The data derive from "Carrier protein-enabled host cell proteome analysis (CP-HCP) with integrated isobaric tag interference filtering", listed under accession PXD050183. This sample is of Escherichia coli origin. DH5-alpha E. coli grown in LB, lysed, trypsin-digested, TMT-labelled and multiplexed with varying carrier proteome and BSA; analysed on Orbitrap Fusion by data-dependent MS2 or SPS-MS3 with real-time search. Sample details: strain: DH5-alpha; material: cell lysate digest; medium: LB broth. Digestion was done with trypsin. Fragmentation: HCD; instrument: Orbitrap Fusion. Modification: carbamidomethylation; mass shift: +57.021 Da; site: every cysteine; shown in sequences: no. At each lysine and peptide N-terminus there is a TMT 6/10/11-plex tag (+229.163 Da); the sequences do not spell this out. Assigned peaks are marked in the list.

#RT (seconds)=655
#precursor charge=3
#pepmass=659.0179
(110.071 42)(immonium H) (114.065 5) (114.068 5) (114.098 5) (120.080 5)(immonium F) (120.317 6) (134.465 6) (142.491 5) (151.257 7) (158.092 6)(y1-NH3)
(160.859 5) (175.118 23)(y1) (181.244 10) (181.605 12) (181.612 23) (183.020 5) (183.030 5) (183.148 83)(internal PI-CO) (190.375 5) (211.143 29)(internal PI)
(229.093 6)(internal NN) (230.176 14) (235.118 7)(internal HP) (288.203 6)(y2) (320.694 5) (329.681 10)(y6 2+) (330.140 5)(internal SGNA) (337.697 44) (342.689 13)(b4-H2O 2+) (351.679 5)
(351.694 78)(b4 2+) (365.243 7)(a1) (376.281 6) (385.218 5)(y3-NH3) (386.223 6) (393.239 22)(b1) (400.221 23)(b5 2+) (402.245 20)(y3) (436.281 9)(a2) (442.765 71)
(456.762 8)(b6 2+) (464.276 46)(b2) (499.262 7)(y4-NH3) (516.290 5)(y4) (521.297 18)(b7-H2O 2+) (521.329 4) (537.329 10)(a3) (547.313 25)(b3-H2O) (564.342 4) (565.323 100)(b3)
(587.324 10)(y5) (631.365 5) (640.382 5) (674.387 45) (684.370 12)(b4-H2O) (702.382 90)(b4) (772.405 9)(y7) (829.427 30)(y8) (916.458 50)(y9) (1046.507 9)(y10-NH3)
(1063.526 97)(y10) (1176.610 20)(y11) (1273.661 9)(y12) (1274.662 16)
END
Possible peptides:
1. YATHPIFSGNAANNLR (high, 99%)
PTMs: only the fixed ones
Elemental formula: C85[13C]4H136N25[15N]O25
Precursor mass error: +2.2 ppm
Intensity explained: 74%
Backbone bonds with an ion: 15 of 15
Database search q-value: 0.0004
Source protein: Ribose-phosphate pyrophosphokinase (prs, P0A719)